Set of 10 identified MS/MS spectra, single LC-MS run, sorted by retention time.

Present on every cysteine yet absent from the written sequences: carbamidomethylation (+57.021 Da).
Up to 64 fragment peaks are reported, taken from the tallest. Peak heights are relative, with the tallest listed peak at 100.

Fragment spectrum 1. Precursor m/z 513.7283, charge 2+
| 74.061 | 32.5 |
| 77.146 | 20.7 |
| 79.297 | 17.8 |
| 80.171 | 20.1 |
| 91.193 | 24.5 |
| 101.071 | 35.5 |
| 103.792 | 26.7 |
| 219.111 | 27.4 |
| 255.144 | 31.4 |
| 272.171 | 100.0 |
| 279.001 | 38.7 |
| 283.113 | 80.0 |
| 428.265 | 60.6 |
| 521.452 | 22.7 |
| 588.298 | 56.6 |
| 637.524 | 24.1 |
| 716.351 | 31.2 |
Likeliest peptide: M[Oxidation]YQCGVPR [confident]
Annotated peaks: 272.171 y2, 428.265 y4, 588.298 y5, 716.351 y6, 255.144 y2-NH3, 283.113 a2, 101.071 imm(Q)

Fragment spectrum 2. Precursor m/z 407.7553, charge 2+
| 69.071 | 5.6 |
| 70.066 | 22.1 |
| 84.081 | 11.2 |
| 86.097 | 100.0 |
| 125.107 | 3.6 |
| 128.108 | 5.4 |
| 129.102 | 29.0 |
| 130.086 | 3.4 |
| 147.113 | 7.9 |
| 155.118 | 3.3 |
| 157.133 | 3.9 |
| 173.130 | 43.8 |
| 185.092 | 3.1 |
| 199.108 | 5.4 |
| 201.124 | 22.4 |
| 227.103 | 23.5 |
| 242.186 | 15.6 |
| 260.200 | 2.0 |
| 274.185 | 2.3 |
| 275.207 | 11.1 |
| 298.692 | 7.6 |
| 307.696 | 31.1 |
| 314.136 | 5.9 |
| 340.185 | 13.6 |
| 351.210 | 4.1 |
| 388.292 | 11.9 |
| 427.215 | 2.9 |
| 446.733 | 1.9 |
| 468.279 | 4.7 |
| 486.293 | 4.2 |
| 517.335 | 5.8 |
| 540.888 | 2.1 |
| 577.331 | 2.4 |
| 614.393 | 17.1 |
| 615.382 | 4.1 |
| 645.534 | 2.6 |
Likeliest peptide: ISPELKK [confident]
Annotated peaks: 147.113 y1, 275.207 y2, 388.292 y3, 517.335 y4, 614.393 y5, 307.696 y5++, 351.210 y6++, 201.124 b2, 427.215 b4, 129.102 y1-H2O, 130.086 y1-NH3, 298.692 y5-H2O++, 173.130 a2, 185.092 internal SP, 199.108 internal PE-CO, 227.103 internal PE, 242.186 internal LK, 314.136 internal SPE, 340.185 internal PEL, 468.279 internal PELK, 70.066 imm(P), 84.081 imm(K-NH3), 86.097 imm(L/I)

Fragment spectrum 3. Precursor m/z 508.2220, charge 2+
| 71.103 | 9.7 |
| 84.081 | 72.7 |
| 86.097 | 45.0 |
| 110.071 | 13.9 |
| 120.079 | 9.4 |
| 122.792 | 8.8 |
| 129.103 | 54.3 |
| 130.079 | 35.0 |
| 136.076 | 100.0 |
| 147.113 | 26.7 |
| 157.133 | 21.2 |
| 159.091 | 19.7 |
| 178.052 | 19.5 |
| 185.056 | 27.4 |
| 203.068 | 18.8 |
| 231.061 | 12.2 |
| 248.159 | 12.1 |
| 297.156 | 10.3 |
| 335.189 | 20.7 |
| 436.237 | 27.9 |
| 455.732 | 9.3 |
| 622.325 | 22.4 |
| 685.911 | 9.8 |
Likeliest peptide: DDYWTSTK [confident]
Annotated peaks: 147.113 y1, 248.159 y2, 335.189 y3, 436.237 y4, 622.325 y5, 231.061 b2, 129.103 y1-H2O, 203.068 a2, 84.081 imm(K-NH3), 136.076 imm(Y), 159.091 imm(W)

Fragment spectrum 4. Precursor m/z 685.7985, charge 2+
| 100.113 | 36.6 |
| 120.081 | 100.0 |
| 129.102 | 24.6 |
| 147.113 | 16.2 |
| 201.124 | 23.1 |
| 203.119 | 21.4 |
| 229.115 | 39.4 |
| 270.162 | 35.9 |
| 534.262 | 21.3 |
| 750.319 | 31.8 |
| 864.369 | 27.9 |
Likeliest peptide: IDFMNSEGDQSK [fairly confident]
Annotated peaks: 147.113 y1, 534.262 y5, 750.319 y7, 864.369 y8, 229.115 b2, 129.102 y1-H2O, 201.124 a2, 120.081 imm(F)

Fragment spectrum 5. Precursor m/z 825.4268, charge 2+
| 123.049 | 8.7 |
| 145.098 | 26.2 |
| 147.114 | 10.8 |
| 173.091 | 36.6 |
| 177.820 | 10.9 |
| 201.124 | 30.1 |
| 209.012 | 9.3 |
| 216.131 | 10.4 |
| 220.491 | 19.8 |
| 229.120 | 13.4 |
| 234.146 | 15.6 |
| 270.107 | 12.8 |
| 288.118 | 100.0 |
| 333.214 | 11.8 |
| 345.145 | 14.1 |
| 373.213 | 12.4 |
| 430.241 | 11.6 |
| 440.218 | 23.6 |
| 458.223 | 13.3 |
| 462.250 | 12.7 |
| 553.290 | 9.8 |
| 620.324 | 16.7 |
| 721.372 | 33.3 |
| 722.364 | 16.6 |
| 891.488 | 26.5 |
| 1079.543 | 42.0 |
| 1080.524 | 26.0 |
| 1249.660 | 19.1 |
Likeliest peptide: TADIGIGMGITGTEVSK [confident]
Annotated peaks: 147.114 y1, 234.146 y2, 333.214 y3, 462.250 y4, 620.324 y6, 721.372 y7, 891.488 y9, 1079.543 y11, 1249.660 y13, 173.091 b2, 288.118 b3, 458.223 b5, 216.131 y2-H2O, 270.107 b3-H2O, 440.218 b5-H2O, 553.290 b6-H2O, 145.098 a2, 201.124 internal DI-CO, 229.120 internal DI

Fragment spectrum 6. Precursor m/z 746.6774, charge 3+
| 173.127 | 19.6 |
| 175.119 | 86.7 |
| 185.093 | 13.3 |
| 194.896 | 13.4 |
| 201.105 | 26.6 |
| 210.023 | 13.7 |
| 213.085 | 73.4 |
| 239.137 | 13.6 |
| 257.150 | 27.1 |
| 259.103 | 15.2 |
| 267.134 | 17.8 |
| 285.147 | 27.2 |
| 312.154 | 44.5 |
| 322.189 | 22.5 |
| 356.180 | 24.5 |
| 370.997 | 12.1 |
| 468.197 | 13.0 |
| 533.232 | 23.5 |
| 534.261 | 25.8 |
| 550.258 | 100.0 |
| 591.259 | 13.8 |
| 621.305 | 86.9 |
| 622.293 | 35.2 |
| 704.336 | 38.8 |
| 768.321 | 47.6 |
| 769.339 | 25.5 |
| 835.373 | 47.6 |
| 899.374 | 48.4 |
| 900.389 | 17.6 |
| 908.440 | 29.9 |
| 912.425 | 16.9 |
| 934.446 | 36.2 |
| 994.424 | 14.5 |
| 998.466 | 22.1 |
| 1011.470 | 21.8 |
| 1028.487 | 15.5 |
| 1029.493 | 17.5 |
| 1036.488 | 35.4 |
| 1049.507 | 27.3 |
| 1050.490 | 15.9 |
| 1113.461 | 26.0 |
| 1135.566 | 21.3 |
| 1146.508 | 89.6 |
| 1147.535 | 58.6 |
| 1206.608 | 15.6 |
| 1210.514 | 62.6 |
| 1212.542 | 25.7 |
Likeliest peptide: LSLDNQSGNVPDVMM[Oxidation]APYDR [fairly confident] / LSLDNQSGNVPDVM[Oxidation]MAPYDR [doubtful]
The site of the modification is ambiguous.
Annotated peaks for the first candidate: 175.119 y1, 550.258 y4, 621.305 y5, 768.321 y6, 899.374 y7, 1113.461 y9, 1210.514 y10, 1028.487 b10, 533.232 y4-NH3, 704.336 y6-CH4SO, 835.373 y7-CH4SO, 1011.470 b10-NH3, 173.127 a2, 259.103 internal SGN, 312.154 internal VPD, 1029.493 b10 isotope

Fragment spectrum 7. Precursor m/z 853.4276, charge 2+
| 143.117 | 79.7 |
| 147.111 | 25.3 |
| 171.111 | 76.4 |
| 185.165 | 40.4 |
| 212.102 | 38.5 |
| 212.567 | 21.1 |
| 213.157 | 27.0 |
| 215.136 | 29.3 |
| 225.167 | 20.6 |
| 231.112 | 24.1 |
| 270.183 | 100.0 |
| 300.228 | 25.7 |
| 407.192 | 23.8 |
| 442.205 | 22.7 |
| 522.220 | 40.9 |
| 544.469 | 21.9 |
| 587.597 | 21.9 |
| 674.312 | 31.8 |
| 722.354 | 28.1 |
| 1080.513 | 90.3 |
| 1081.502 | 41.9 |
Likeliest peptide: GIVIENPNFTVDMEK [fairly confident]
Annotated peaks: 147.111 y1, 407.192 y3, 522.220 y4, 1080.513 y9, 171.111 b2, 270.183 b3, 143.117 a2, 185.165 internal IV-CO, 212.102 internal NP, 213.157 internal IV, 674.312 internal PNFTVD

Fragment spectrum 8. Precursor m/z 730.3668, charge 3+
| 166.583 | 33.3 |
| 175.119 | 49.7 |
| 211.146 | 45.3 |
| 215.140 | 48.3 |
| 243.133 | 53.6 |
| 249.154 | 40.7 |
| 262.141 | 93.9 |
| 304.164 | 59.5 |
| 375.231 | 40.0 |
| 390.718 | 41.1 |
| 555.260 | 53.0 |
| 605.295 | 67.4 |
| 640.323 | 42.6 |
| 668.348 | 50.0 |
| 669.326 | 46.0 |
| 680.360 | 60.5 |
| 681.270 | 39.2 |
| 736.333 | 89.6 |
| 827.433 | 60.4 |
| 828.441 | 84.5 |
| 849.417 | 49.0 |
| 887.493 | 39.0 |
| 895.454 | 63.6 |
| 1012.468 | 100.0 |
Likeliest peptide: IEAPAPIEENIYIMTAEER [fairly confident]
Annotated peaks: 175.119 y1, 304.164 y2, 605.295 y5, 736.333 y6, 849.417 y7, 1012.468 y8, 243.133 b2, 215.140 a2

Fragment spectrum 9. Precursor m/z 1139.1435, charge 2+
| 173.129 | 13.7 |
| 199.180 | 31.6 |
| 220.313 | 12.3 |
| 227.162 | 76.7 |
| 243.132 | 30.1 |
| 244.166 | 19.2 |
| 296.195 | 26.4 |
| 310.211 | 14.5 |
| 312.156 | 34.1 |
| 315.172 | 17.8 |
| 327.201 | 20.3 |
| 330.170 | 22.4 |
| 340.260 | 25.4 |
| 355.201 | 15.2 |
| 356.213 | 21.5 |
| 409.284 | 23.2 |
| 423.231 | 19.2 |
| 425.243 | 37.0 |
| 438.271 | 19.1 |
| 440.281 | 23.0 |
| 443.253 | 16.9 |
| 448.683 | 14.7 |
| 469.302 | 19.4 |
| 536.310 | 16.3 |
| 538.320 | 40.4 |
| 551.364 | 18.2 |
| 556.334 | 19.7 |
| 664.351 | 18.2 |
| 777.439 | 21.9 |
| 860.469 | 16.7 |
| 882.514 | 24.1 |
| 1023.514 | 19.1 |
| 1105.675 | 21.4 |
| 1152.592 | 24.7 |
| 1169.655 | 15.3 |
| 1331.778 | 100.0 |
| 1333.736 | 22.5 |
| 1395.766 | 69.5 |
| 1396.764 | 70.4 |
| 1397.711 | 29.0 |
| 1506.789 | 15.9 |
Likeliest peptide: IILESINVPEPVIQLM[Oxidation]VEPK [fairly confident]
Annotated peaks: 244.166 y2, 860.469 y7, 1169.655 y10, 1395.766 y12, 340.260 b3, 469.302 b4, 556.334 b5, 882.514 b8, 355.201 y3-H2O, 538.320 b5-H2O, 199.180 a2, 310.211 internal PVI, 327.201 internal INV, 438.271 internal PVIQ, 443.253 internal ILES, 536.310 internal PEPVI, 1396.764 y12 isotope

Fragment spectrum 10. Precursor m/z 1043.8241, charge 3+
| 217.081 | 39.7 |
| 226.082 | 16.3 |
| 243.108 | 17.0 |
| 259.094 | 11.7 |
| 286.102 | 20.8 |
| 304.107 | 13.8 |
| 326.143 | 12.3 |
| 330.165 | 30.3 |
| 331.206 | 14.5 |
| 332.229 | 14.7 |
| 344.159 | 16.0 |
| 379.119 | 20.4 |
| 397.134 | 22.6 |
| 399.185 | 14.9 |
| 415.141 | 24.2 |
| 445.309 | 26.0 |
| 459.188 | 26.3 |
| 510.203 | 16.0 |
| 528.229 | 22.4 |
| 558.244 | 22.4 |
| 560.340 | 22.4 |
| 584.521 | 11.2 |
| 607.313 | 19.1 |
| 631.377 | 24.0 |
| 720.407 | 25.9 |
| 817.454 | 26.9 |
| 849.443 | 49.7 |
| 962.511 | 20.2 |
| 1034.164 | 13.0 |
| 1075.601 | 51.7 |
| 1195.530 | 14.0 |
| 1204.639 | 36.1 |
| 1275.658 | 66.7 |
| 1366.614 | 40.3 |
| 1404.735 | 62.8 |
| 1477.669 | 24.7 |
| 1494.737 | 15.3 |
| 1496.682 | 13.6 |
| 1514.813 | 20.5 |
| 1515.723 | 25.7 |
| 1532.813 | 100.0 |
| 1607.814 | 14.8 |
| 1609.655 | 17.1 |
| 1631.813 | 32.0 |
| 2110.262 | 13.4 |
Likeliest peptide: ESSELINQTVEEYLQGDDFDWADLKGK [fairly confident]
Annotated peaks: 332.229 y3, 445.309 y4, 560.340 y5, 631.377 y6, 817.454 y7, 1366.614 y12, 217.081 b2, 1477.669 y13-NH3, 286.102 b3-H2O, 415.141 b4-H2O, 528.229 b5-H2O, 330.165 internal SEL

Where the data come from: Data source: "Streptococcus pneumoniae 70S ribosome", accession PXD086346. In terms of species, the sample is from Streptococcus pneumoniae TIGR4. Conditions of this sample: strain: TIGR4; material: purified 70S ribosome; extract: in-gel trypsin digest, three gel slices. Protein digestion was performed with trypsin. Acquisition instrument: Q Exactive HF.